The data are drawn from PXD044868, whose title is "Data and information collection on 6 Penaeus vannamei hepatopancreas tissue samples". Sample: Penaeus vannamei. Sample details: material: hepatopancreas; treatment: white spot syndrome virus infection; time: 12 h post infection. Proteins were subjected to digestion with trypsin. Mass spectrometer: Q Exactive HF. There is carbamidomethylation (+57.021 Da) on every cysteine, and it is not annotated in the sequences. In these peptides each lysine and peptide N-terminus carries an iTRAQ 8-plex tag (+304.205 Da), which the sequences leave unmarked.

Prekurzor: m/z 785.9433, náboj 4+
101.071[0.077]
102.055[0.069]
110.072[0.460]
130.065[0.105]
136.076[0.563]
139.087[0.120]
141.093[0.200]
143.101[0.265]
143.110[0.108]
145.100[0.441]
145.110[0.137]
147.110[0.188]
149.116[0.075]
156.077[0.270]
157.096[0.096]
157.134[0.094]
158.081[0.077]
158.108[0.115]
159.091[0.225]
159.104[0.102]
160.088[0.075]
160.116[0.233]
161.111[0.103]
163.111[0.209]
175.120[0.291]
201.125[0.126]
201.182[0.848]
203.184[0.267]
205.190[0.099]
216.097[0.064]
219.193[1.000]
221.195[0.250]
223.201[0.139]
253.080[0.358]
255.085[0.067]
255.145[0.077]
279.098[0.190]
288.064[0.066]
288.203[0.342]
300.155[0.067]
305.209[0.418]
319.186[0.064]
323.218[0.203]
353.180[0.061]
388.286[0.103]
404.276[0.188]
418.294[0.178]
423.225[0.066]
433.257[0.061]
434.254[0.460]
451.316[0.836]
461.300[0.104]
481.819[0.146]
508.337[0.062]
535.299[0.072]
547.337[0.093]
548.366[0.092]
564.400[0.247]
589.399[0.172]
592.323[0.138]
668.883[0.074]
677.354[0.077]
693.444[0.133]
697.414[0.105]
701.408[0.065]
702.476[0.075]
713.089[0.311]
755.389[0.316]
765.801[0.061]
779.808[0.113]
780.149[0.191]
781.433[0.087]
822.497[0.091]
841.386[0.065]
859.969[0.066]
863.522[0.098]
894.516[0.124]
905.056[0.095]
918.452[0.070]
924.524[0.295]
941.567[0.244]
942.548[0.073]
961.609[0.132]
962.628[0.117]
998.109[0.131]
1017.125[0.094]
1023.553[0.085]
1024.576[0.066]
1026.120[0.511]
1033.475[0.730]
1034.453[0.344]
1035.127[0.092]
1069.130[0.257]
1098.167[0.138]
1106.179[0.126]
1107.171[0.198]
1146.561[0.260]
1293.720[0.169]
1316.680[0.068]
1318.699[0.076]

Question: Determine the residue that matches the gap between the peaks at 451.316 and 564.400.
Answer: The separation is 113.084, consistent with leucine or isoleucine (L/I) at residue mass 113.084.

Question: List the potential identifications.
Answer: ETGYYDILGVKPTATTEELK, confident, 99%

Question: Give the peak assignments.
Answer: immonium E 102.06; immonium Y 136.08; b1 434.25; y1 451.32; b2 535.30; y2 564.40; int GVK 589.40; b3 592.32; y3 693.44; int LGVK 702.48; b4 755.39; p-H2O 4+ 781.43; y4 822.50; y10 2+ 863.52; b5 918.45; b11 2+ 924.52; y12 2+ 941.57; y13 2+ 998.11; b13 2+ 1023.55; y6 1024.58; b6 1033.48; b7 1146.56; y9 1293.72; b9 1316.68